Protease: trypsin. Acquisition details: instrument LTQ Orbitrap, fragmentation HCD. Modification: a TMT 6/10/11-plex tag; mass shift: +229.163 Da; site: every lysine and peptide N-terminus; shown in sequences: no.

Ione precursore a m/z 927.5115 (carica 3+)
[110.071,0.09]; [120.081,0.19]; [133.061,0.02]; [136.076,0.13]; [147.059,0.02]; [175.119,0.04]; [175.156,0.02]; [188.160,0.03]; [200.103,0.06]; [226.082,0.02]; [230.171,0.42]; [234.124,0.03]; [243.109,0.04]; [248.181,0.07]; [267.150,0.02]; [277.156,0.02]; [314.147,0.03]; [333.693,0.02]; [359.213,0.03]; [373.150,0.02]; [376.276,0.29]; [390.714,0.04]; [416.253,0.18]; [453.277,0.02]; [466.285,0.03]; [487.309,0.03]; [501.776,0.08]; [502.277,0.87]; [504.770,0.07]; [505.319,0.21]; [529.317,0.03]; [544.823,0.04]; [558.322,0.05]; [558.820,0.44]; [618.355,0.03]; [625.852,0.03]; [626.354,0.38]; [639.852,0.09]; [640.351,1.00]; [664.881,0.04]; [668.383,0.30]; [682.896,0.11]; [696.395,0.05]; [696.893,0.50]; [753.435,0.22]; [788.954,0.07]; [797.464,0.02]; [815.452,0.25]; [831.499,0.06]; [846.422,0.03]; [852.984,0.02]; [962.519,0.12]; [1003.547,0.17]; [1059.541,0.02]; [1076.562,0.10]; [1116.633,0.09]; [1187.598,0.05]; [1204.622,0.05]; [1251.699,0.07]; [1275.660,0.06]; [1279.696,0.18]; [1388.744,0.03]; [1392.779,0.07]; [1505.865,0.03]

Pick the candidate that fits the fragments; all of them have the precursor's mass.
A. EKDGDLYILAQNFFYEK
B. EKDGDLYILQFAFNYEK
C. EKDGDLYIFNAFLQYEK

Select A (EKDGDLYILAQNFFYEK). b and y ions with a match: 24 for A, 18 for B and 15 for C.

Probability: 99%
Peak labels: 120.081 imm. F; 136.076 imm. Y; 200.103 AQ internal; 230.171 tag ion; 243.109 QN internal; 277.156 LY internal; 314.147 AQN internal; 359.213 b1; 376.276 y1; 416.253 b3++; 487.309 y2-H2O; 502.277 b5++; 505.319 y2; 558.820 b6++; 640.351 b7++; 668.383 y3; 696.893 b8++; 753.435 b9++; 788.954 b10++; 815.452 y4; 831.499 b3; 852.984 b11++; 962.519 y5; 1003.547 b5; 1059.541 y6-NH3; 1076.562 y6; 1116.633 b6; 1187.598 y7-NH3; 1204.622 y7; 1251.699 a7; 1275.660 y8; 1279.696 b7; 1388.744 y9; 1392.779 b8; 1505.865 b9